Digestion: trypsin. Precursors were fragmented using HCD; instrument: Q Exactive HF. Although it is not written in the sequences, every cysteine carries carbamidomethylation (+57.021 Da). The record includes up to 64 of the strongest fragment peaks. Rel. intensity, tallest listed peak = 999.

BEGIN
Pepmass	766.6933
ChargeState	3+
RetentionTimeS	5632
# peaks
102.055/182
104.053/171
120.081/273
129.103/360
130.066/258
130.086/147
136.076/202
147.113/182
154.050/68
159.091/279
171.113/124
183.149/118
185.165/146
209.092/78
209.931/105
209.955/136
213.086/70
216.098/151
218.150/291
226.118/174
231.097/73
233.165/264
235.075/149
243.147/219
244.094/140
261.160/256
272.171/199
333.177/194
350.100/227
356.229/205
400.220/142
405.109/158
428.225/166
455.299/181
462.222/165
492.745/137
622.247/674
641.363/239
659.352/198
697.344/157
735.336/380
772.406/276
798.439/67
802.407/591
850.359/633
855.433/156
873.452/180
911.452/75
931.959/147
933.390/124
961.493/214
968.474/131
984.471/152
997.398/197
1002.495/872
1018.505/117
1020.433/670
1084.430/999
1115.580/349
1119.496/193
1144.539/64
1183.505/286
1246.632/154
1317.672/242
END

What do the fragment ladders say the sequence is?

The precursor's neutral mass is 2297.058 Da, given m/z 766.6933 and charge 3+.

In the y series, reading runs from the C-terminus and begins at water plus a proton (19.018):
y1 147.113: +128.095 = K
y2 218.150: +71.037 = A
y3 333.177: +115.027 = D
y4 462.222: +129.045 = E
y5 622.247: +160.025 = C(+57.02)
y6 735.336: +113.089 = L/I
y7 850.359: +115.023 = D
y8 997.398: +147.039 = M(+15.99)
y9 1084.430: +87.032 = S
y10 1183.505: +99.075 = V
What remains between the final y ion and the whole peptide (MH+)? 1114.56 = a gap, left open

In the b series, reading runs from the N-terminus and begins at a proton (1.007):
b2 243.147: +242.140 = perhaps E + L/I, or K + N (order unknown)
b3 356.229: +113.082 = L/I
b4 455.299: +99.070 = V
b 641.363: +186.064 = perhaps W, or A + D, or E + G (order unknown)
b 772.406: +131.043 = M
b 873.452: +101.046 = T
b 1002.495: +129.043 = E
b 1115.580: +113.085 = L/I

Partial sequence: <242.140>LV<186.064>MTELVSM(ox)DLCEDAK. Read L as L or I.

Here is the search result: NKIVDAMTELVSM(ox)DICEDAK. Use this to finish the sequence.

242.140 Da is NK, whose residues add up to 242.138.
186.064 Da is DA, whose residues add up to 186.064.
Total: 2297.059 Da calculated, 2297.058 Da from the precursor.

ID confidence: 99%
Ions assigned:
102.055,imm. E
104.053,imm. M
129.103,y1-H2O
130.086,y1-NH3
147.113,y1
213.086,int(TE-H2O)
218.150,y2
226.118,b2-NH3
231.097,int(TE)
235.075,int(SM(ox))
243.147,b2
333.177,y3
350.100,int(SM(ox)D)
356.229,b3
405.109,int(CED)
428.225,b8-H2O(2+)
455.299,b4
462.222,y4
492.745,b9-H2O(2+)
622.247,y5
641.363,b6
735.336,y6
772.406,b7
850.359,y7
855.433,b8-H2O
873.452,b8
997.398,y8
1002.495,b9
1020.433,y9-CH4SO
1084.430,y9
1115.580,b10
1119.496,y10-CH4SO
1183.505,y10